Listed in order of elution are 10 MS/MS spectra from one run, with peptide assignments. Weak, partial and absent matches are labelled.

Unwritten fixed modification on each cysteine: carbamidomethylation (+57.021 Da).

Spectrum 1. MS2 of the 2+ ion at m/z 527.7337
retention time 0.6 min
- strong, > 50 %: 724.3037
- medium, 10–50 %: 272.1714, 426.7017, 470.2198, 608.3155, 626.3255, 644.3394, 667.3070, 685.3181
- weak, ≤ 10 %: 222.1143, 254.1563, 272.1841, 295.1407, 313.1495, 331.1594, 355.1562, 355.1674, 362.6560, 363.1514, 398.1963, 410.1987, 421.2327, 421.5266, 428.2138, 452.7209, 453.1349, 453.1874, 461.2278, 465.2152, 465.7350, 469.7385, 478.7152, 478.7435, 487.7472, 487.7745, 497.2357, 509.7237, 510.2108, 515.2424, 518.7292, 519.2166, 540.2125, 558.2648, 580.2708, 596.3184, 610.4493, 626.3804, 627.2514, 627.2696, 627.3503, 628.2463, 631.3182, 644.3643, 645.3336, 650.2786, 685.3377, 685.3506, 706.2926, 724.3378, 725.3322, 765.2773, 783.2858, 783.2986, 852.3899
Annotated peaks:
y(2)	272.1714
y(3)	453.1874
y(4)	540.2125
y(5)	627.2514
y(6)	724.3037
y(6)++	362.6560
y(7)	852.3899
y(7)++	426.7017
y(8)++	470.2198
b(3)	331.1594
b(4)	428.2138
b(5)	515.2424
b(7)	783.2858
y(6)-H3PO4	626.3255
y(6)-H2O	706.2926
y(8)-H3PO4++	421.2327
b(3)-H2O	313.1495
b(4)-H2O	410.1987
b(5)-H2O	497.2357
b(7)-H3PO4	685.3181
b(7)-H2O	765.2773
p-H3PO4++	478.7435
p-H2O++	518.7292
p-NH3++	519.2166
int. PSST(ph)	453.1349
Sequence: DSKPSST(ph)PR [0.90] / DSKPSS(ph)TPR [0.05]

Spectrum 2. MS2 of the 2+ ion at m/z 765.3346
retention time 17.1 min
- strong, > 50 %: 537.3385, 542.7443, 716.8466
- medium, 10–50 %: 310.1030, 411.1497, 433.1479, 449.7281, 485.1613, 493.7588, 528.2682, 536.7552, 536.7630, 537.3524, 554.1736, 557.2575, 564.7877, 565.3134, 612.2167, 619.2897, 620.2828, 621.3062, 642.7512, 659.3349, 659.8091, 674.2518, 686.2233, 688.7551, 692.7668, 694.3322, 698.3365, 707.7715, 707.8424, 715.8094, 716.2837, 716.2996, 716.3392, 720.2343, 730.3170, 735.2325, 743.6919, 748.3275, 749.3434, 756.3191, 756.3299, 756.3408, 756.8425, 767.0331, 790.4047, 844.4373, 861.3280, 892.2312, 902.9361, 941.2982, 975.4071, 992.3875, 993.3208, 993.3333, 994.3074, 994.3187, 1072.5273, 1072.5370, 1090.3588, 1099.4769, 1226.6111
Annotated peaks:
y(5)	537.3385
b(6)	735.2325
b(8)	993.3208
b(9)	1090.3588
b(11)++	642.7512
b(9)-H3PO4	992.3875
p-H3PO4++	716.3392
p-H2O++	756.3191
Sequence: HT(ph)SAEEEEPPPVK [0.50] / HTS(ph)AEEEEPPPVK [0.40]

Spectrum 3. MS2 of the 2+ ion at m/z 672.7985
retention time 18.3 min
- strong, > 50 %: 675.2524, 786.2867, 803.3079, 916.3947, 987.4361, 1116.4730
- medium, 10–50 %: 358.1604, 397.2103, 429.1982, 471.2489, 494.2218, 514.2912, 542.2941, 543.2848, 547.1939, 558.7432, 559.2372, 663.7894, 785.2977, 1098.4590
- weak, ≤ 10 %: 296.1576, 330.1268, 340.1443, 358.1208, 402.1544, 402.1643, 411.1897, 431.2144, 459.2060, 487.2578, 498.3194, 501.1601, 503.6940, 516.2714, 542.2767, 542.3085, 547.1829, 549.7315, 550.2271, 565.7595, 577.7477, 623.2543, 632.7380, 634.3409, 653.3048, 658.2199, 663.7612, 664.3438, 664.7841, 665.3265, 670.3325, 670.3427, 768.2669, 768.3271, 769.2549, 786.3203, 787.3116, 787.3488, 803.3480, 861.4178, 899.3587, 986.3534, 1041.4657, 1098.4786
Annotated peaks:
y(3)	547.1939
y(4)	675.2524
y(5)	803.3079
y(5)++	402.1544
y(6)	916.3947
y(7)	987.4361
y(7)++	494.2218
y(8)	1116.4730
y(8)++	558.7432
y(9)++	623.2543
b(3)	358.1604
b(4)	429.1982
b(5)	542.2767
b(6)	670.3427
y(4)-NH3	658.2199
y(5)-H2O	785.2977
y(5)-NH3	786.2867
y(6)-NH3	899.3587
y(8)-H2O	1098.4590
y(8)-H2O++	549.7315
y(8)-NH3++	550.2271
b(3)-H2O	340.1443
b(4)-H2O	411.1897
b(6)-NH3	653.3048
a(5)	514.2912
p-H2O++	663.7894
Sequence: VEEAIQQY(ph)ER [0.99]

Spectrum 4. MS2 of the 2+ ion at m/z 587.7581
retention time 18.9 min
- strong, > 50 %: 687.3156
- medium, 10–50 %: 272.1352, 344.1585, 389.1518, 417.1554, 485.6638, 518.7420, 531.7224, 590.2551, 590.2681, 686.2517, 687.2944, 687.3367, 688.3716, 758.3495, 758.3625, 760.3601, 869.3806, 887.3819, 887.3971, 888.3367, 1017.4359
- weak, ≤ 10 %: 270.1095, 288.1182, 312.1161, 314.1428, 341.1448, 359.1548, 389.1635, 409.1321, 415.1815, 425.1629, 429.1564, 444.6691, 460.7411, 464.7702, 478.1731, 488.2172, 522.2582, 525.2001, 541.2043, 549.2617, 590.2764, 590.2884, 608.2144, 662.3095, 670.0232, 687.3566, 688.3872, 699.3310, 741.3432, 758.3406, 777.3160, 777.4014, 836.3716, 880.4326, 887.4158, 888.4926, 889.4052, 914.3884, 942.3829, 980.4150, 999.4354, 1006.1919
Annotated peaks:
y(4)	590.2551
y(5)	687.3156
y(5)++	344.1585
y(6)	758.3495
y(7)	887.3971
b(3)	288.1182
b(4)	417.1554
y(7)-H2O	869.3806
b(3)-H2O	270.1095
a(4)	389.1635
int. PLY(ph)S	541.2043
Sequence: SAEEAPLY(ph)SK [0.90]

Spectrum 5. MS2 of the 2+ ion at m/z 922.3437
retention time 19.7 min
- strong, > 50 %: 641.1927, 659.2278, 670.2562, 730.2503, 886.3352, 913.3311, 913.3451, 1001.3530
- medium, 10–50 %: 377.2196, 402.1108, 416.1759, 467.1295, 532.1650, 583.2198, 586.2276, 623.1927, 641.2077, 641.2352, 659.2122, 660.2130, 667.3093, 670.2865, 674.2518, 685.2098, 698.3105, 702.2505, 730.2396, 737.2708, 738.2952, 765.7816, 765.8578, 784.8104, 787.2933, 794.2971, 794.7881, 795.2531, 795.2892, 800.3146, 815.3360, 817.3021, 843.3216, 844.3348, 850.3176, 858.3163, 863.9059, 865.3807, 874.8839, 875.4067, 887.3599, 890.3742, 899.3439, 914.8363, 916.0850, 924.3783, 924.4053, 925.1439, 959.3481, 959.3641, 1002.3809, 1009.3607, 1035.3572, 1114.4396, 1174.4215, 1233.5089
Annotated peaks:
y(4)	583.2198
y(5)	670.2562
y(7)	886.3352
y(8)	1001.3530
y(9)	1114.4396
y(14)++	858.3163
b(5)	416.1759
b(6)	659.2122
b(7)	730.2396
b(8)	843.3216
b(11)	1174.4215
b(6)-H2O	641.1927
a(7)	702.2505
a(8)	815.3360
p-H2O++	913.3311
Sequence: AGEGTY(ph)ALDSESCM(ox)EK [0.99]

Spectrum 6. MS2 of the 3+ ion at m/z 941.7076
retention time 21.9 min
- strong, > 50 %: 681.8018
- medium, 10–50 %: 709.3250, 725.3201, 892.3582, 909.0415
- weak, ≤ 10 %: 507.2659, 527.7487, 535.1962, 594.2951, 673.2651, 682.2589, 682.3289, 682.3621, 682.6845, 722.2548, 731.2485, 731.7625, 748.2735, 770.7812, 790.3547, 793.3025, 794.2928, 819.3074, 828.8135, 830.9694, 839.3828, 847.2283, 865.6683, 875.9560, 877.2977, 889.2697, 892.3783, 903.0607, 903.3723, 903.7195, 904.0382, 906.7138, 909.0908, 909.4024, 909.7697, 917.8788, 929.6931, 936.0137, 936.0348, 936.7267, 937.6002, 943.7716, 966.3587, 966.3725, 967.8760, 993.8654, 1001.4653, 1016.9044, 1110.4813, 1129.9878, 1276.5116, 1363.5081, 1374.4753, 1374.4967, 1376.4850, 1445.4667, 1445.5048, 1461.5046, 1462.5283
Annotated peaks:
y(4)	507.2659
y(5)	594.2951
y(6)	709.3250
y(12)++	681.8018
y(13)++	725.3201
y(17)++	966.3725
b(6)	535.1962
b(9)	793.3025
b(10)	892.3582
b(14)	1374.4753
b(15)	1461.5046
b(14)-H3PO4	1276.5116
b(15)-H3PO4	1363.5081
p-H3PO4+++	909.0415
p-NH3+++	936.0348
Sequence: GTSDSSSGNVS(ph)EGESPPDSQEDSFQGR [0.80] / GTSDSSSGNVSEGES(ph)PPDSQEDSFQGR [0.05]

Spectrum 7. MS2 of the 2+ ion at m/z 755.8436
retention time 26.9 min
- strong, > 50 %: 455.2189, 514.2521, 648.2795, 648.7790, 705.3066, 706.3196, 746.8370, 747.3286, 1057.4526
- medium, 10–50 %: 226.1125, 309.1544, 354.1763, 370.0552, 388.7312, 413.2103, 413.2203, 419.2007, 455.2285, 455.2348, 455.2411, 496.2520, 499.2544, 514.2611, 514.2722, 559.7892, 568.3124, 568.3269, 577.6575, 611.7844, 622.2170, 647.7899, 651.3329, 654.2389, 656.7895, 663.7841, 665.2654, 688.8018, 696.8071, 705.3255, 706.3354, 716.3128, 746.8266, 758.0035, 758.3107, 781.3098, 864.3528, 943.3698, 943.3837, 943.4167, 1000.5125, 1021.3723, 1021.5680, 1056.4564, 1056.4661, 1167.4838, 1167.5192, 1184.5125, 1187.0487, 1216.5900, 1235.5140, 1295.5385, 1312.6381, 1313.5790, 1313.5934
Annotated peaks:
y(3)	413.2103
y(4)	514.2611
y(6)	943.3698
y(7)	1056.4564
y(8)	1184.5125
y(9)++	656.7895
y(10)++	705.3255
b(4)	455.2285
b(5)	568.3124
b(9)	1235.5140
y(4)-H2O	496.2520
y(8)-NH3	1167.4838
y(9)-NH3	1295.5385
y(9)-H2O++	647.7899
y(9)-NH3++	648.2795
y(10)-NH3++	696.8071
b(3)-H2O	309.1544
p-H2O++	746.8370
p-NH3++	747.3286
int. PQQ	354.1763
y(9)-NH3++ M+1	648.7790
Sequence: TPQQLWY(ph)THEK [0.99]

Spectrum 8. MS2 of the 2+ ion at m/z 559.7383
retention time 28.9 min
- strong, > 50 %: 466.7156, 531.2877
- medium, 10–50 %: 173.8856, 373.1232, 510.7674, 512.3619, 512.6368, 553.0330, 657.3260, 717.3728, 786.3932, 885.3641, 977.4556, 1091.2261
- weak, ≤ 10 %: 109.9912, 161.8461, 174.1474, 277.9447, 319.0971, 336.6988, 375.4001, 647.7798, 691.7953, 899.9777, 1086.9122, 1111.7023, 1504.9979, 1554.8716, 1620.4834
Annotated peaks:
y(5)	531.2877
y(6)	717.3728
Sequence: GT(ph)YWEGGIR [0.65] / GTY(ph)WEGGIR [0.25]

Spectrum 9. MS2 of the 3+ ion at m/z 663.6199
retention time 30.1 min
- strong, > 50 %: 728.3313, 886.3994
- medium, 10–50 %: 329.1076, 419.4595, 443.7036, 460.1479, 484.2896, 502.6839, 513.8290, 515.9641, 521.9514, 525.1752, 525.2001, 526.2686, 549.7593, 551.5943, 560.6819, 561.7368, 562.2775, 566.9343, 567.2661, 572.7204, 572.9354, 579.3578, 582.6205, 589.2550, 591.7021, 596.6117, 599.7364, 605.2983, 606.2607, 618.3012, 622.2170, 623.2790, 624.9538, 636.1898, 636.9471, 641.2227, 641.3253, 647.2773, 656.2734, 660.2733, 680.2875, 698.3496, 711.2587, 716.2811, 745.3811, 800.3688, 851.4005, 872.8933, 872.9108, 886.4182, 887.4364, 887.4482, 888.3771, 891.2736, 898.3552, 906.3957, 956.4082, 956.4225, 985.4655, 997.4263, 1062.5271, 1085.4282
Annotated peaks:
y(4)	526.2686
y(6)	728.3313
y(8)	886.3994
y(8)++	443.7036
y(9)	985.4655
b(8)	891.2736
y(5)-H2O	623.2790
y(13)-H3PO4++	698.3496
b(9)-H3PO4	906.3957
b(10)-H2O	1085.4282
Sequence: SSSM(ox)SS(ph)IDLVSASDDVHR [0.35] / S(ph)SSM(ox)SSIDLVSASDDVHR [0.20] / SSSM(ox)S(ph)SIDLVSASDDVHR [0.15] / SSS(ph)M(ox)SSIDLVSASDDVHR [0.10] / other [0.20]

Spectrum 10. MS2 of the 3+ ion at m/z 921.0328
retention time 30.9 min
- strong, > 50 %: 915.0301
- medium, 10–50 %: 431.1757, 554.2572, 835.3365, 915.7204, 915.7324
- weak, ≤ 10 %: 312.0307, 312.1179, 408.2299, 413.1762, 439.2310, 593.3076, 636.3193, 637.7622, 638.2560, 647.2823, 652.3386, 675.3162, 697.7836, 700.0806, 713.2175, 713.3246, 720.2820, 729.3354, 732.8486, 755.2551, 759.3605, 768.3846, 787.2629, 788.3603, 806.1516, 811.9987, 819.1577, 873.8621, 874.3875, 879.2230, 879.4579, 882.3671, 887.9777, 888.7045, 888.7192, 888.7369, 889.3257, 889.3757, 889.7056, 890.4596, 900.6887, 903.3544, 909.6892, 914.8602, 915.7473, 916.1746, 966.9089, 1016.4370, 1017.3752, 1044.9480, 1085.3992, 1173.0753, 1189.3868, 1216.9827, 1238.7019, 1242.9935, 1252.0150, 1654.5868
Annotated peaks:
y(4)	408.2299
y(8)++	439.2310
y(10)++	554.2572
y(11)++	637.7622
y(21)++	1252.0150
b(4)	431.1757
b(13)	1654.5868
b(17)++	1085.3992
y(21)-H2O++	1242.9935
b(3)-H2O	312.1179
b(6)-H2O	713.2175
p-H2O+++	915.0301
Sequence: EEATY(ph)GVWAERDS(ph)DDERPSFGGK [0.80] / other [0.20]

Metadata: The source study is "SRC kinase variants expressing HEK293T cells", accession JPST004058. Organism of origin: Homo sapiens. Sample details: strain: HEK293T; material: cell lysate; extract: TiO2 phosphopeptide enrichment. The proteins had been digested by trypsin.